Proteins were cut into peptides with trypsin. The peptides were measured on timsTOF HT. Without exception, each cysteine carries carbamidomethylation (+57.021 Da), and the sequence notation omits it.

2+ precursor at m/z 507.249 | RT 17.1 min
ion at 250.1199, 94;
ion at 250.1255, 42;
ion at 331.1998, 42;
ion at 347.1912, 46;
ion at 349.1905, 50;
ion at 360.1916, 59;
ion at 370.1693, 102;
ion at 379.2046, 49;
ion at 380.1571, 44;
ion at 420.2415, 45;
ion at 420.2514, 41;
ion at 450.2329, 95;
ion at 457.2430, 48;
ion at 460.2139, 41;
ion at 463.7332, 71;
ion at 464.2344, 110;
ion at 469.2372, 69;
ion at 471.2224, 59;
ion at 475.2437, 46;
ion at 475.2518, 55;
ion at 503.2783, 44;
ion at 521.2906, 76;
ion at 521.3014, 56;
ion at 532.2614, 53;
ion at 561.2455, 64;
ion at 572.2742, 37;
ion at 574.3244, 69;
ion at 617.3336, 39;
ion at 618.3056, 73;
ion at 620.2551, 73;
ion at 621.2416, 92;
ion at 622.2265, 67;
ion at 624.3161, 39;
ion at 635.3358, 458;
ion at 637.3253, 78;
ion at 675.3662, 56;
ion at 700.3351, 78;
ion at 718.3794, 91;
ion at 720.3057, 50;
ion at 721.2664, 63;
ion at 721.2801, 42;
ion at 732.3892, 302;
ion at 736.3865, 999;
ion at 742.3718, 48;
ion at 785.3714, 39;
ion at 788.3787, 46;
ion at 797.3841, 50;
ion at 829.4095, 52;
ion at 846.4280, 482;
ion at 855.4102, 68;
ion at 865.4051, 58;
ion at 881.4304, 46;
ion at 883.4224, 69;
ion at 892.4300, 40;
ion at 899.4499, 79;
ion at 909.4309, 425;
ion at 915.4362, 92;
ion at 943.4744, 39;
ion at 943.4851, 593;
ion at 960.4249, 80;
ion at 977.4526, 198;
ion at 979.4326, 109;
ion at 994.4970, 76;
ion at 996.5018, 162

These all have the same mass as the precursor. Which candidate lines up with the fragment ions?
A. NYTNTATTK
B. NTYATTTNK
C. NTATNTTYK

A, peptide NYTNTATTK.

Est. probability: 0.99
Fragment assignments:
- 420.24: y4
- 521.29: y5
- 635.34: y6
- 736.39: y7
- 899.45: y8
- 450.23: y8 2+
- 331.20: y3-H2O
- 503.28: y5-H2O
- 617.33: y6-H2O
- 618.31: y6-NH3
- 718.38: y7-H2O
- 881.43: y8-H2O
- 250.12: a2
Probably co-isolated: APNGTVQEAK/2 at m/z 507.77, with y3 347.19, y4 475.25, y5 574.32, y6 675.37, y7 732.39, b8 797.38, y8 846.43, y9 943.49